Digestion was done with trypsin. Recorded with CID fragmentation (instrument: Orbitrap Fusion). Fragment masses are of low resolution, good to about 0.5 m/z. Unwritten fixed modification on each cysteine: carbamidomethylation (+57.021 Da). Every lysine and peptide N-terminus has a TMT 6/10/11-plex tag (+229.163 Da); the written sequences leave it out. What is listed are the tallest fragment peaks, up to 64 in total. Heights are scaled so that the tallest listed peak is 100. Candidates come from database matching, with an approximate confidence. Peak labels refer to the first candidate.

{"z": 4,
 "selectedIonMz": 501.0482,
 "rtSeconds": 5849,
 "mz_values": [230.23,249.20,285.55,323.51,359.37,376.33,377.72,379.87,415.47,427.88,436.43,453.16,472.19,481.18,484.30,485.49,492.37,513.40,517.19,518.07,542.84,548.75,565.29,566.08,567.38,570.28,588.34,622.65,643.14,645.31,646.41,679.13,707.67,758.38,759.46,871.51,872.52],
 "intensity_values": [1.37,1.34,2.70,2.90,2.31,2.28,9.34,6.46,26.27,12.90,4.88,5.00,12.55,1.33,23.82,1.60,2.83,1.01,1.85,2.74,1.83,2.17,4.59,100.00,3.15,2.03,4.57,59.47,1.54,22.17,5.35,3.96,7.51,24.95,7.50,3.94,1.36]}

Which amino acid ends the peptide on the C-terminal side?
Lysine (K)

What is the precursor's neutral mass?
2000.164 Da, calculated as (m/z − 1.00728) × 4.

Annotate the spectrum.
376.33 [y1], 484.30 [y6^2+], 566.08 [y7^2+], 377.72 [y7^3+], 622.65 [y8^2+], 415.47 [y8^3+], 679.13 [y9^2+], 472.19 [y10^3+], 588.34 [b4], 645.31 [b5], 758.38 [b6], 871.51 [b7], 436.43 [b7^2+], 646.41 [b5 M+1], 759.46 [b6 M+1], 872.52 [b7 M+1]

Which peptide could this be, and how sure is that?
LSSAGLIYLHFGHK [0.99]